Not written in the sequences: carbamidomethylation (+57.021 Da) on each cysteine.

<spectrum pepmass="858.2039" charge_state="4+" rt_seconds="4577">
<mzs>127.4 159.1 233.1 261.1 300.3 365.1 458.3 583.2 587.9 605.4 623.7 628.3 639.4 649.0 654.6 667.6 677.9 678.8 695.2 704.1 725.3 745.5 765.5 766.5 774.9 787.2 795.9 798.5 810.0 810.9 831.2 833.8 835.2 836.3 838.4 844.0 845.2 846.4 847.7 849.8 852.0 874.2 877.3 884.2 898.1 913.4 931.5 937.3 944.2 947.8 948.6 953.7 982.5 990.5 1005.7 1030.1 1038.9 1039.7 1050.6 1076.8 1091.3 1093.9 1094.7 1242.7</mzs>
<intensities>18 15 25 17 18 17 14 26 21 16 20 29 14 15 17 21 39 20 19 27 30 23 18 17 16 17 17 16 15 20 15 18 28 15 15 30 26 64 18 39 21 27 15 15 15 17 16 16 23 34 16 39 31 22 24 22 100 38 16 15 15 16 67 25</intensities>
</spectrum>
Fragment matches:
b21²⁺: 1038.9
y10: 1094.7
y8: 846.4
y12²⁺: 677.9
y9: 947.8
b22³⁺: 725.3
b13²⁺: 704.1
b17²⁺: 874.2
y7: 745.5
b19-H2O²⁺: 944.2
b6: 667.6
b12²⁺: 654.6
y9+i: 948.6
b15²⁺: 810.0
y4: 458.3
Ranking:
- (pyro)-QPALHHLDKGQVVVLAGGTGNPYFTTDTAAVLR (90%)
Modifications: cyclisation to pyroglutamate on the N-terminus
Monoisotopic mass: 3428.7841 Da
Error: +0.7 ppm
Backbone bonds with an ion: 12 of 32
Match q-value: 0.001
Source protein: Uridylate kinase (pyrH, A0A2N9AT17)
Protein positions: 119-151
Precursor neutral mass: 3428.786 Da
Residues the ladder does not order: Q1-H6, L7-V12, V14-L15, A16-G17, G18-N21, D27-A29, A30-R33

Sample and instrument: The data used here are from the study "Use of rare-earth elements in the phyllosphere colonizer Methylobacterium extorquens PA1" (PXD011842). The sample was obtained from Methylorubrum extorquens PA1. Sample conditions: strain: PA1; material: bacterial cells; setting: in planta (Arabidopsis thaliana phyllosphere). Digestion protease: trypsin. MS/MS on Orbitrap Fusion, fragmentation by HCD. Low-resolution MS/MS; allow 0.5 m/z on fragment masses.